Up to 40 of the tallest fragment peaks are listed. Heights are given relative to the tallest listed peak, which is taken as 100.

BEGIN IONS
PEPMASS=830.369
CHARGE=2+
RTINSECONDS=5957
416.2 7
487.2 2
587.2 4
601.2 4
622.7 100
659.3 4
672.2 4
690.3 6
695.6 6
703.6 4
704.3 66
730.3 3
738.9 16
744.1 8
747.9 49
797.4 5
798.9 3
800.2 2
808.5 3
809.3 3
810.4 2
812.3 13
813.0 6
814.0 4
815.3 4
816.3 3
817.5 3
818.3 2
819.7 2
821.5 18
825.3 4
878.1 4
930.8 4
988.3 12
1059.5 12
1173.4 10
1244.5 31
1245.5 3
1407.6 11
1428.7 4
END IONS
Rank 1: [+229.1629]-GTC[+57.0215]NYYANAYSF, 99%
PTMs: a TMT 6/10/11-plex tag on the N-terminus and carbamidomethylation on C3; Monoisotopic mass: 1658.7238 Da; Bonds covered: 6 of 11; Observed mass: 1658.723 Da; Peptide ends: one end was not made by the enzyme
Fragment assignments: 416.2 [y3]; 487.2 [y4]; 601.2 [y5]; 672.2 [y6]; 825.3 [b5]; 988.3 [b6]; 1059.5 [b7]; 1173.4 [b8]; 1244.5 [b9]; 1407.6 [b10]; 797.4 [a5]; 821.5 [precursor-H2O++]; 1245.5 [b9 isotope]

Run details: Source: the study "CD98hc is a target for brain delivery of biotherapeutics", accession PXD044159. Sample: Homo sapiens. Protease for the digest: trypsin. Acquisition: CID on Orbitrap Fusion. Expect fragment mass errors of up to 0.5 m/z.